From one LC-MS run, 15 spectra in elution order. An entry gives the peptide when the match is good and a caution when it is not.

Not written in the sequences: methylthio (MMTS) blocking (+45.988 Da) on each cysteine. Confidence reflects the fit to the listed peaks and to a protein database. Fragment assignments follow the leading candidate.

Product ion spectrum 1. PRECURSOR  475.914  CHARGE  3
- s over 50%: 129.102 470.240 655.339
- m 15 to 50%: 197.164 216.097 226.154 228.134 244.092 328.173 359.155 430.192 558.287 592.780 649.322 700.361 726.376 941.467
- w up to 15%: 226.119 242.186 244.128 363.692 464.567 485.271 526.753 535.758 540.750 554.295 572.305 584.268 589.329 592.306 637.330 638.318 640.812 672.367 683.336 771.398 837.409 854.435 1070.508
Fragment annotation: 244.128 y2, 359.155 y3, 430.192 y4, 558.287 y5, 655.339 y6, 328.173 y6^2, 726.376 y7, 363.692 y7^2, 854.435 y8, 941.467 y9, 1070.508 y10, 535.758 y10^2, 592.780 y11^2, 649.322 y12^2, 242.186 b2, 485.271 b4, 572.305 b5, 700.361 b6, 771.398 b7, 129.102 y1-18, 226.119 y2-18, 637.330 y6-18, 638.318 y6-17, 837.409 y8-17, 526.753 y10-18^2, 584.268 y11-17^2, 640.812 y12-17^2, 554.295 b5-18, 683.336 b6-17, 672.367 a6, 470.240 p-17^3, 216.097 internal SQ, 226.154 internal PK, 228.134 internal LN, 244.092 internal NE
Best match: KLNESQAPKADN[Ammonia-loss]K
Confidence: 75%
Close rivals: anything else [25%]

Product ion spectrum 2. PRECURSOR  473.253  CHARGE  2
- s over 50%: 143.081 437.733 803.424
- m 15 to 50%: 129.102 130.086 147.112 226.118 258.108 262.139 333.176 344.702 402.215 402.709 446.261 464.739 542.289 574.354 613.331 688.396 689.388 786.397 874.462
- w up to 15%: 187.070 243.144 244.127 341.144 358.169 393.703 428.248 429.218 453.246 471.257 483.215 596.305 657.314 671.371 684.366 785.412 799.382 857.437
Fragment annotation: 147.112 y1, 262.139 y2, 333.176 y3, 446.261 y4, 574.354 y5, 688.396 y6, 344.702 y6^2, 803.424 y7, 402.215 y7^2, 874.462 y8, 437.733 y8^2, 143.081 b2, 258.108 b3, 613.331 b6, 684.366 b7, 129.102 y1-18, 130.086 y1-17, 244.127 y2-18, 428.248 y4-18, 671.371 y6-17, 785.412 y7-18, 786.397 y7-17, 393.703 y7-17^2, 857.437 y8-17, 429.218 y8-17^2, 483.215 b5-17, 596.305 b6-17, 464.739 p-17^2, 187.070 internal AD, 243.144 internal NK, 358.169 internal DNK, 471.257 internal DNKL
Best match: AADNKLADK
Confidence: 99%

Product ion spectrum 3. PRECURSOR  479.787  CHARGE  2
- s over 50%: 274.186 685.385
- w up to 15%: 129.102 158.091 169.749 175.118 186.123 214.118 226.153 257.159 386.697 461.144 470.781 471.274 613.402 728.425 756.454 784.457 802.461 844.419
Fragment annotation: -
Best match: no reliable match

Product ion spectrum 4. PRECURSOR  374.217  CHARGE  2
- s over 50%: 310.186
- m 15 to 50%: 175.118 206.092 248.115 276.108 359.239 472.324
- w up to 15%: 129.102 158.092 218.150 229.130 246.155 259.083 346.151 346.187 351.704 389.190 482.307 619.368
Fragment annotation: 175.118 y1, 359.239 y3, 472.324 y4, 619.368 y5, 310.186 y5^2, 389.190 b4, 158.092 y1-17
Best match: AGM[Oxidation]IALR
Confidence: 90%

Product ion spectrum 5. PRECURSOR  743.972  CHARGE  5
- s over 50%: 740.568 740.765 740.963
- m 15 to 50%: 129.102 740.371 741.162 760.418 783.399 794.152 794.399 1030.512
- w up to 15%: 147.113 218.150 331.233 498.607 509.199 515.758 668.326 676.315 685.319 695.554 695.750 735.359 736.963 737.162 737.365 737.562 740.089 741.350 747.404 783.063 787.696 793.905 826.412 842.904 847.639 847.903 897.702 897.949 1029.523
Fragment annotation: 147.113 y1, 218.150 y2, 331.233 y3, 760.418 y7, 1029.523 y10, 783.063 y23^3, 826.412 b8, 685.319 b13^2, 787.696 b23^3, 129.102 y1-18, 676.315 b13-18^2, 740.371 p-18^5, 740.568 p-17^5, 740.765 p-17^5 isotope, 740.963 p-17^5 2nd isotope, 741.162 p-17^5 3rd isotope, 783.399 y23^3 isotope
Best match: EDGNKPGKEDGNKPGKEDGN[Deamidated]GVHVVKPGDTVNDIAK
Confidence: 25%
Close rivals: EDGNKPGKEDGNKPGKEDGNGVHVVKPGDTVNDIAK isolated at M+1 [20%]; anything else [55%]

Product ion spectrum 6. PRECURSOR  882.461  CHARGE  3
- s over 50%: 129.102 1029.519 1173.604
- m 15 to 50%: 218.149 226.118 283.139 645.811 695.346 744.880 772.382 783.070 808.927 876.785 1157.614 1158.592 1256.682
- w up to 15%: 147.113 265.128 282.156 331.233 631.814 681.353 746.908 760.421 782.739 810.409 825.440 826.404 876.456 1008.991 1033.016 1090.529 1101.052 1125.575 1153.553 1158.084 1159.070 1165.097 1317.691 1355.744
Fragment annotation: 147.113 y1, 218.149 y2, 331.233 y3, 760.421 y7, 1029.519 y10, 1157.614 y11, 1256.682 y12, 1355.744 y13, 746.908 y14^2, 1173.604 y23^2, 782.739 y23^3, 825.440 y24^3, 826.404 b8, 1153.553 b12, 645.811 b13^2, 695.346 b14^2, 744.880 b15^2, 808.927 b16^2, 129.102 y1-18, 1165.097 y23-17^2, 282.156 b3-18, 283.139 b3-17, 876.456 p-18^3, 876.785 p-17^3, 783.070 y23^3 isotope
Best match: GNKPGKEDGNGVHVVKPGDTVNDIAK
Confidence: 90%

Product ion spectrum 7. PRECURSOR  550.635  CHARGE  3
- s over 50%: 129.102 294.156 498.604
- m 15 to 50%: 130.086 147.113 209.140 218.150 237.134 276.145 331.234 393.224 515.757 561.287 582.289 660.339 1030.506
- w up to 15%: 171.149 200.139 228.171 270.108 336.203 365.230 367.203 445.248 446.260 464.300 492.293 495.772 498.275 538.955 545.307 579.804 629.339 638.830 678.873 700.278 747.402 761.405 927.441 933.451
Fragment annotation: 147.113 y1, 218.150 y2, 331.234 y3, 761.405 y15^2, 660.339 b13^2, 129.102 y1-18, 130.086 y1-17, 200.139 y2-18, 393.224 internal LAHA
Best match: KGPEDTAQ[Deamidated]LAHAVLAK
Confidence: 65%
Close rivals: anything else [35%]

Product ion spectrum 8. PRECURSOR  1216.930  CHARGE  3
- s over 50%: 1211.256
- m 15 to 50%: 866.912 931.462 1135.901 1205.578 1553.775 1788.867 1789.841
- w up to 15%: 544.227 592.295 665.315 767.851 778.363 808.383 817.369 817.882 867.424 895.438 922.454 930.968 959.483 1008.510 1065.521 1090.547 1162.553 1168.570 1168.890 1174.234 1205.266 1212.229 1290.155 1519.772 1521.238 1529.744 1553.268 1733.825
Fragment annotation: 592.295 y6, 778.363 y8, 1205.578 y12, 1519.772 y15, 817.882 y16^2, 1788.867 y18, 1008.510 y20^2, 1290.155 y26^2, 1553.268 y31^2, 544.227 b5, 767.851 b15^2, 817.369 b16^2, 866.912 b17^2, 930.968 b18^2, 1065.521 b21^2, 959.483 y10-18, 808.383 b8-18, 922.454 b18-17^2, 1211.256 p-17^3, 1553.775 y31^2 isotope
Best match: EDGNKPGKEDGNGVHVVKPGDTVNDIAKAN[Deamidated]GTTADK
Confidence: 85%
Close rivals: anything else [15%]

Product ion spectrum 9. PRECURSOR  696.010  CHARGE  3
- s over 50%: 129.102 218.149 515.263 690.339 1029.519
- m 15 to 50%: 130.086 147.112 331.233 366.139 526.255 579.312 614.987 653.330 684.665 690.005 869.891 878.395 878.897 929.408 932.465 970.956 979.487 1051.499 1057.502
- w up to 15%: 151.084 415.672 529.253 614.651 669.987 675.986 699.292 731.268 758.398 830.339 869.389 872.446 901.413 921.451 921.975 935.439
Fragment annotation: 147.112 y1, 218.149 y2, 331.233 y3, 932.465 y9, 1029.519 y10, 515.263 y10^2, 579.312 y11^2, 731.268 b7, 366.139 b7^2, 830.339 b8, 415.672 b8^2, 929.408 b9, 1057.502 b10, 529.253 b10^2, 878.395 b17^2, 129.102 y1-18, 130.086 y1-17, 869.389 b17-18^2, 869.891 b17-17^2, 901.413 a9, 690.005 p-18^3, 690.339 p-17^3
Best match: EDGNGVHVVKPGDTVNDIAK with a sodium ion in place of a proton (+21.982 Da) (unlocalised)
Confidence: 40%
Close rivals: anything else [60%]

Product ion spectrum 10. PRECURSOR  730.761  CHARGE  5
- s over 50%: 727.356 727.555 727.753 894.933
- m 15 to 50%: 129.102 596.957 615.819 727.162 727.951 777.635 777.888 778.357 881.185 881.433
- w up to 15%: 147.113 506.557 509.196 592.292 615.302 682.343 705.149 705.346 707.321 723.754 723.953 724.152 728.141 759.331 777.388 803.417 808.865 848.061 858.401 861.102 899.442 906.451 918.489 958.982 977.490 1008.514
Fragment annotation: 147.113 y1, 592.292 y6, 707.321 y7, 778.357 y8, 906.451 y9, 977.490 y10, 894.933 y18^2, 596.957 y18^3, 958.982 y19^2, 1008.514 y20^2, 803.417 y24^3, 777.388 b23^3, 129.102 y1-18, 759.331 b15-17^2, 808.865 b16-17^2, 858.401 b17-17^2, 727.162 p-17^5, 727.356 p-17^5 isotope, 727.555 p-17^5 2nd isotope, 727.753 p-17^5 3rd isotope
Best match: EDGNKPGKEDGNGVHVVKPGDTVNDIAKAN[Deamidated]GTTADK isolated at M+1
Confidence: 50%
Close rivals: EDGNKPGKEDGN[Deamidated]GVHVVKPGDTVNDIAKAN[Deamidated]GTTADK [30%]; EDGN[Deamidated]KPGKEDGNGVHVVKPGDTVNDIAKAN[Deamidated]GTTADK [5%]; anything else [15%]

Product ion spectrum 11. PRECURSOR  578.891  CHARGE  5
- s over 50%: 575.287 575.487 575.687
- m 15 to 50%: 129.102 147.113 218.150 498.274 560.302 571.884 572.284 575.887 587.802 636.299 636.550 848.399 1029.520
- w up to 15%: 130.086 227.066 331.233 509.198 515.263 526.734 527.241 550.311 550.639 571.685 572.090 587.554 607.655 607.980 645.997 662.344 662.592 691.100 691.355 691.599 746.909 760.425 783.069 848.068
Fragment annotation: 147.113 y1, 218.150 y2, 331.233 y3, 560.302 y5, 760.425 y7, 1029.520 y10, 515.263 y10^2, 746.909 y14^2, 498.274 y14^3, 607.655 y18^3, 645.997 y19^3, 783.069 y23^3, 129.102 y1-18, 130.086 y1-17, 227.066 b2-18, 526.734 b10-18^2, 575.287 p-18^5, 575.487 p-17^5, 575.687 p-17^5 isotope, 575.887 p-17^5 2nd isotope
Best match: EDGNKPGKEDGN[Deamidated]GVHVVKPGDTVNDIAK
Confidence: 60%
Close rivals: EDGN[Deamidated]KPGKEDGNGVHVVKPGDTVNDIAK [15%]; EDGNKPGKEDGNGVHVVKPGDTVNDIAK isolated at M+1 [10%]; anything else [15%]

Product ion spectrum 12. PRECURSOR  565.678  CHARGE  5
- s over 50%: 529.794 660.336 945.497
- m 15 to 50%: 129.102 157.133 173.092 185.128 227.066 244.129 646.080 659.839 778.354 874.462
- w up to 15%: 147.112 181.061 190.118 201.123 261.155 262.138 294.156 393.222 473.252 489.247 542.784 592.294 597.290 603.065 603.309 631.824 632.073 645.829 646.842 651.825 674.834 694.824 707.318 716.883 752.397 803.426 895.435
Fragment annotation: 147.112 y1, 262.138 y2, 592.294 y6, 707.318 y7, 778.354 y8, 489.247 y10^2, 603.309 y12^2, 660.336 y13^2, 803.426 y24^3, 129.102 y1-18, 244.129 y2-18, 227.066 b2-18, 694.824 b14-18^2, 294.156 internal GVH, 393.222 internal GVHV
Best match: EDGN[Deamidated]GVHVVKPGDTVNDIAKAN[Deamidated]GTTADK
Confidence: 60%
Close rivals: EDGNGVHVVKPGDTVN[Deamidated]DIAKAN[Deamidated]GTTADK [25%]; anything else [15%]
The site of the modification is ambiguous.

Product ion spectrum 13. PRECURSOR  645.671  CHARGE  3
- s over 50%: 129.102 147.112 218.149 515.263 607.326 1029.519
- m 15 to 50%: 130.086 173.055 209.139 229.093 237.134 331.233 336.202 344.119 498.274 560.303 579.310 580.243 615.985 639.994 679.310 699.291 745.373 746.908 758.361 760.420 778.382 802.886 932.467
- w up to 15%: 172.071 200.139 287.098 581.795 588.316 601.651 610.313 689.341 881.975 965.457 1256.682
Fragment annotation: 147.112 y1, 218.149 y2, 331.233 y3, 560.303 y5, 760.420 y7, 932.467 y9, 1029.519 y10, 515.263 y10^2, 579.310 y11^2, 1256.682 y12, 746.908 y14^2, 881.975 y17^2, 588.316 y17^3, 607.326 y18^3, 173.055 b2, 287.098 b3, 344.119 b4, 580.243 b6, 679.310 b7, 778.382 b8, 745.373 b15^2, 802.886 b16^2, 129.102 y1-18, 130.086 y1-17, 200.139 y2-18, 639.994 p-17^3, 172.071 internal GN, 209.139 internal VH-28, 229.093 internal GNG, 237.134 internal VH, 336.202 internal VHV
Best match: DGNGVHVVKPGDTVNDIAK
Confidence: 99%

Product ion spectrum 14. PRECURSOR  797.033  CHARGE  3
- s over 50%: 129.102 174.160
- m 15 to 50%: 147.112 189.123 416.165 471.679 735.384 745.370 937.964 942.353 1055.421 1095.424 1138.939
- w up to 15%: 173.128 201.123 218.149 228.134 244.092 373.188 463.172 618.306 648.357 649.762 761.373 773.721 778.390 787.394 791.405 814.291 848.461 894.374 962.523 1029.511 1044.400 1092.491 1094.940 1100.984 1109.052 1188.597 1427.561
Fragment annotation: 189.123 y2, 648.357 y6, 735.384 y7, 848.461 y8, 962.523 y9, 814.291 b7, 942.353 b8, 471.679 b8^2, 1055.421 b9, 649.762 b11^2, 1427.561 b12, 1100.984 b19^2, 463.172 b8-17^2
Best match: IQHN[Deamidated]GNCQLNEENLSTKTEAV
Confidence: 65%
Close rivals: IQHNGN[Deamidated]CQLNEENLSTKTEAV [10%]; IQ[Deamidated]HNGNCQLNEENLSTKTEAV [5%]; anything else [20%]
The site of the modification is ambiguous.

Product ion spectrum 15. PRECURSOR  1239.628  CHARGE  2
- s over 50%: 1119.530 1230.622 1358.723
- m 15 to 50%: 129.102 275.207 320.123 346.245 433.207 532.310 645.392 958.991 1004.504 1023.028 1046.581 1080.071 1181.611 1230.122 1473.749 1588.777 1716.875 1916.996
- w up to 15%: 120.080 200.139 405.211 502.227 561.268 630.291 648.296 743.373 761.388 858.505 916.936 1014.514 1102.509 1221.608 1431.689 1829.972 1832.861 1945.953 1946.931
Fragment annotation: 275.207 y2, 346.245 y3, 532.310 y5, 645.392 y6, 858.505 y8, 1046.581 y10, 1358.723 y13, 1473.749 y14, 1588.777 y15, 1716.875 y16, 1829.972 y17, 1916.996 y18, 958.991 y18^2, 1023.028 y19^2, 1181.611 y22^2, 320.123 b3, 433.207 b4, 561.268 b5, 648.296 b6, 761.388 b7, 1004.504 b9, 1119.530 b10, 1431.689 b13, 1832.861 b17, 916.936 b17^2, 1945.953 b18, 129.102 y1-18, 1014.514 y19-17^2, 630.291 b6-18, 743.373 b7-18, 1102.509 b10-17, 405.211 a4, 1230.122 p-18^2, 1230.622 p-17^2, 200.139 internal AK, 120.080 imm. F
Best match: N[Deamidated]GFIQSLKDDPSQSTNVLGEAKK isolated at M+1
Confidence: 90%

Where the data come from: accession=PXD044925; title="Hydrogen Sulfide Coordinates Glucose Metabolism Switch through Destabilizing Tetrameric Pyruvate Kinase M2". Taxonomy: Homo sapiens. The study asks how hydrogen sulfide alters pyruvate kinase M2 oligomerization and activity in cancer cells. Endogenous PKM2 was immunoprecipitated from NaHS-treated MDA-MB-231 cells after MMTS blocking, then analysed for cysteine sulfhydration sites by LC-MS/MS. The sample: strain: MDA-MB-231; material: cell lysate; treatment: sodium hydrosulfide (NaHS); dose: 100 nM for 30 min; extract: anti-PKM2 immunoprecipitation. Protease for the digest: trypsin. Fragment ions were generated by HCD.